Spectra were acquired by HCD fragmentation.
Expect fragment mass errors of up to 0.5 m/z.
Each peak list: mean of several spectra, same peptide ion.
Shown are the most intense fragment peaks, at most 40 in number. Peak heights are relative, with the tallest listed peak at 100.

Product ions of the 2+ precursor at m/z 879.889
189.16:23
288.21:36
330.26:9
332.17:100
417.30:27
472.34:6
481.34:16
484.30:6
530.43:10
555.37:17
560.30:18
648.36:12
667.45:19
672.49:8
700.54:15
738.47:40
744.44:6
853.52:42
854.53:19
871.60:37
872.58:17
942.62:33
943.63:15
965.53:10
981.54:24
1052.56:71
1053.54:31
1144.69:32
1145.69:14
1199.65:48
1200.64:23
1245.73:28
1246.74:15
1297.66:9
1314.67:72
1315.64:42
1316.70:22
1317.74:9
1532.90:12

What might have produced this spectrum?
DTDIDFAQDAIDEYK (confidence 99%)

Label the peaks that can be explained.
y5 (667.45); y6 (738.47); y7 (853.52); y8 (981.54); y9 (1052.56); y10 (1199.65); y11 (1314.67); b3 (332.17); b5 (560.30); y11-NH3 (1297.66); a2 (189.16); a4 (417.30); y7 iso1 (854.53); y9 iso1 (1053.54); y10 iso1 (1200.64); y11 iso1 (1315.64)